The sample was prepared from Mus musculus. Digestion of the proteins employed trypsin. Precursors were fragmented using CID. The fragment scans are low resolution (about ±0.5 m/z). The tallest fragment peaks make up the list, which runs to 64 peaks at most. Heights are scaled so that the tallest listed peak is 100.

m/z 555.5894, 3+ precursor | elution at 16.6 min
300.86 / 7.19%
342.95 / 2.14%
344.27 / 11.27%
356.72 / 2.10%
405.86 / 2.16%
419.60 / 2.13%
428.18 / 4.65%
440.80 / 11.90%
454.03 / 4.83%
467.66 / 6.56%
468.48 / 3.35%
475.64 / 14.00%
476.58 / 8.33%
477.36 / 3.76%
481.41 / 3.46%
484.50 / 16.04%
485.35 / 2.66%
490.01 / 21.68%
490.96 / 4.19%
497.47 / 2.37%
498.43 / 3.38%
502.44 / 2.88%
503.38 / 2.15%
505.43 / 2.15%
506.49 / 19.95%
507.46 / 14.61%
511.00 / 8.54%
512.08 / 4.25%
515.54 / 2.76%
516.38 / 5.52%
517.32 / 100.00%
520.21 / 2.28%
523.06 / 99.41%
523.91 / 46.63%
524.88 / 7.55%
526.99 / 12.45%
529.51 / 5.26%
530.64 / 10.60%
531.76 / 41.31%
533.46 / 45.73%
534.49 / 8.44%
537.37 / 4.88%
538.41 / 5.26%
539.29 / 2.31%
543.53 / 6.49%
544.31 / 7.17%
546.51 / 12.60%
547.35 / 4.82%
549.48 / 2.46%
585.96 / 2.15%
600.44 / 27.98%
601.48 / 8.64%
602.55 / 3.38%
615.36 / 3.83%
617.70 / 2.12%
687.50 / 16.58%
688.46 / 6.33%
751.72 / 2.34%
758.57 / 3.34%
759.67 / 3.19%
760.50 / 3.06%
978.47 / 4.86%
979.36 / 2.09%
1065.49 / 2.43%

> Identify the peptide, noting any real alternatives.
KSQSDS(+79.97)PPASPSPTAK
Posterior probability: 0.90

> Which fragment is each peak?
600.44 (y6) | 687.50 (y7) | 758.57 (y8) | 344.27 (b3) | 546.51 (b5) | 978.47 (b9) | 490.01 (b9++) | 1065.49 (b10) | 533.46 (b10++) | 615.36 (b6-H3PO4) | 356.72 (b7-H3PO4++) | 440.80 (b9-H3PO4++) | 484.50 (b10-H3PO4++) | 523.06 (precursor-H3PO4+++) | 547.35 (b5 isotope) | 601.48 (y6 isotope) | 688.46 (y7 isotope) | 979.36 (b9 isotope)

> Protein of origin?
Protein phosphatase 1, regulatory subunit 12B (Ppp1r12b, A0A571BGD8), residues 16 to 31.